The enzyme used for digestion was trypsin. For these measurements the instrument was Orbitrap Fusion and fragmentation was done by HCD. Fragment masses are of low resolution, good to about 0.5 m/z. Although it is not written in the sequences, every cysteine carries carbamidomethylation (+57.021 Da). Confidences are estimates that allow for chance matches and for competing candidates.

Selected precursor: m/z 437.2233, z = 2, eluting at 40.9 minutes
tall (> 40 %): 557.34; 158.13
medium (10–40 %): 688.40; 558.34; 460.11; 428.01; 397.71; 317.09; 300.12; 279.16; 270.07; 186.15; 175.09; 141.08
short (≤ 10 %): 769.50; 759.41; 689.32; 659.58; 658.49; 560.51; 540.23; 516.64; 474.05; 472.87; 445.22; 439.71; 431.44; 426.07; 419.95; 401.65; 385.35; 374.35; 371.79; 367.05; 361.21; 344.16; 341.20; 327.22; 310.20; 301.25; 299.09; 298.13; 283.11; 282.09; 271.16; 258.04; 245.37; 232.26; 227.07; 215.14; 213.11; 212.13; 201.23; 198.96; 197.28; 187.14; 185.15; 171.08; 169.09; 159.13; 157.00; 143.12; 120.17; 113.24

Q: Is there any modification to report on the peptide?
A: None.

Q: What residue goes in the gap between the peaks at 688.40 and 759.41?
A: The spacing of 71.01 matches alanine (A), whose residue mass is 71.04.

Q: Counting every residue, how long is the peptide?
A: The peptide is 7 residues long.

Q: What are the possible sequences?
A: NAMPVWR
How sure: 99%

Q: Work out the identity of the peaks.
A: 158.13 [a2]; 169.09 [b2-NH3]; 175.09 [y1]; 186.15 [b2]; 279.16 [y4²⁺]; 299.09 [b3-H2O]; 300.12 [b3-NH3]; 317.09 [b3]; 344.16 [y2-NH3]; 361.21 [y2]; 540.23 [y4-NH3]; 557.34 [y4]; 558.34 [y4 iso1]; 688.40 [y5]; 689.32 [y5 iso1]; 759.41 [y6]

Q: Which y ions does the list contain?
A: y1, y2, y4, y5 and y6.

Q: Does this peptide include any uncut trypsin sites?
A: Zero missed sites.

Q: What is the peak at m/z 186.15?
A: The peak at m/z 186.15 comes from b2, that is, the first 2 residues (NA), charge 1+.